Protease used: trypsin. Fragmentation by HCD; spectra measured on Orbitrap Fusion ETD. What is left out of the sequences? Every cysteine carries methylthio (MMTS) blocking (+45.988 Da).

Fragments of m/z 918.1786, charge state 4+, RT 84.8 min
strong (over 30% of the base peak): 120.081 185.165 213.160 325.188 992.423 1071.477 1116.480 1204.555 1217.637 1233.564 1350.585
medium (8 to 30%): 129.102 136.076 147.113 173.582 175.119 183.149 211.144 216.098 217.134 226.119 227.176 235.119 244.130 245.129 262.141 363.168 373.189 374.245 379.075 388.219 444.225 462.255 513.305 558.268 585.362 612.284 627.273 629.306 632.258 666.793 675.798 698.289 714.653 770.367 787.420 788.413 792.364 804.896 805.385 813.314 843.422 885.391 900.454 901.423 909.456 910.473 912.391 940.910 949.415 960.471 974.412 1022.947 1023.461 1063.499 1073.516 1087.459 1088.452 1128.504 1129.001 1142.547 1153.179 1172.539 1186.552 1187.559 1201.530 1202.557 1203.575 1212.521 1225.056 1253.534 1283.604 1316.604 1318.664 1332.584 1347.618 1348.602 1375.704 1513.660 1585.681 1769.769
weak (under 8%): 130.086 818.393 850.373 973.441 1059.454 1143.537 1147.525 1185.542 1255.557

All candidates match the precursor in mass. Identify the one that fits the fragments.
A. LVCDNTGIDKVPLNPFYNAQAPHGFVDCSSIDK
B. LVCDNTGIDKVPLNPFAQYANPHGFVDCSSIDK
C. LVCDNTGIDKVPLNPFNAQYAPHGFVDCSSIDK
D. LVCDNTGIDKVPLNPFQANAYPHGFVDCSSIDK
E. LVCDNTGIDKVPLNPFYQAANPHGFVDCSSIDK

Answer: D (LVCDNTGIDKVPLNPFQANAYPHGFVDCSSIDK).

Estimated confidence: 0.99
Fragment matches:
120.081	F immonium
129.102	y1-H2O
130.086	y1-NH3
136.076	Y immonium
147.113	y1
183.149	internal-PL-CO
185.165	a2
211.144	internal-PL
213.160	b2
216.098	internal-NT
217.134	internal-PF-CO
235.119	internal-PH
244.130	y2-H2O
245.129	internal-PF
262.141	y2
325.188	internal-PLN
373.189	internal-PFQ
379.075	internal-CDN
444.225	internal-PFQA
462.255	y4
558.268	internal-PFQAN
627.273	y11++
629.306	internal-PFQANA
666.793	y12-H2O++
675.798	y12++
698.289	y6
714.653	y19+++
804.896	b15-NH3++
813.314	y7
885.391	y16++
912.391	y8
940.910	y17-NH3++
949.415	y17++
1022.947	y18++
1059.454	y9
1071.477	y19++
1116.480	y10
1128.504	y20++
1129.001	y20++ 13C
1153.179	y31+++
1186.552	b11-H2O
1187.559	b11-NH3
1204.555	b11
1225.056	y22-NH3++
1233.564	y22++
1253.534	y11
1283.604	b12-H2O
1332.584	y12-H2O
1350.585	y12
1513.660	y13
1769.769	y16